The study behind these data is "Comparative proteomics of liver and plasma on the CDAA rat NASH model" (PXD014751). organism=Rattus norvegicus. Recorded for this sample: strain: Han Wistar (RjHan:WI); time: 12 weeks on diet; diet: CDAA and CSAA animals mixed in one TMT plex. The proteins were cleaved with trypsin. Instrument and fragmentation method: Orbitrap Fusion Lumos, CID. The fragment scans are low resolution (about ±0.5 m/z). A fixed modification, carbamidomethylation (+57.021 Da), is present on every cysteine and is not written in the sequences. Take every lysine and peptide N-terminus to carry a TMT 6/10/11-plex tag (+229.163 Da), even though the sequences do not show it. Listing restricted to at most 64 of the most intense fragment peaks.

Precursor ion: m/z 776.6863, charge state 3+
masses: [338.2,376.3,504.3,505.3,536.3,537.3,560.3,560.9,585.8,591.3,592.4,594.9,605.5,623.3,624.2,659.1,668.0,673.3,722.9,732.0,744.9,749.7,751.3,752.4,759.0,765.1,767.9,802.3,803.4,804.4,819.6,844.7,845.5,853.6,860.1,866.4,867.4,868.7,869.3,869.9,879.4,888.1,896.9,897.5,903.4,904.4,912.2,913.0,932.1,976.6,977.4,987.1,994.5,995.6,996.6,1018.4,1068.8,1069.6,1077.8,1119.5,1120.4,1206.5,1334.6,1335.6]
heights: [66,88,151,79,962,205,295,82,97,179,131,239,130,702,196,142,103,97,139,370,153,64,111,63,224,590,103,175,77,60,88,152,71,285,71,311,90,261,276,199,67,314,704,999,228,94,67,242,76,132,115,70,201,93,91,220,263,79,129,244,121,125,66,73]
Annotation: 338.2 (y2), 376.3 (y6²⁺), 536.3 (y4), 537.3 (y4 isotope), 594.9 (b9-H2O²⁺), 605.5 (y10²⁺), 623.3 (y5), 624.2 (y5 isotope), 668.0 (b10²⁺), 673.3 (b4), 722.9 (b11-H2O²⁺), 732.0 (b11²⁺), 751.3 (y6), 752.4 (y6 isotope), 802.3 (b5), 803.4 (b5 isotope), 853.6 (b13²⁺), 866.4 (y7), 867.4 (y7 isotope), 888.1 (b14-H2O²⁺), 896.9 (b14²⁺), 903.4 (b6), 904.4 (b6 isotope), 987.1 (b16-H2O²⁺), 994.5 (y8), 995.6 (y8 isotope), 1018.4 (b7), 1077.8 (b17²⁺), 1119.5 (b8), 1120.4 (b8 isotope), 1206.5 (b9), 1334.6 (b10)
Leading candidate: EDAQETDTSQQDQSPTYR (confident)
Mods: only the fixed ones
Precursor error: +0.8 ppm
Explained intensity: 55%
Bond coverage: 13 of 17
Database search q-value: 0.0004
Stretches of unproven order: E1-Q4, P15-T16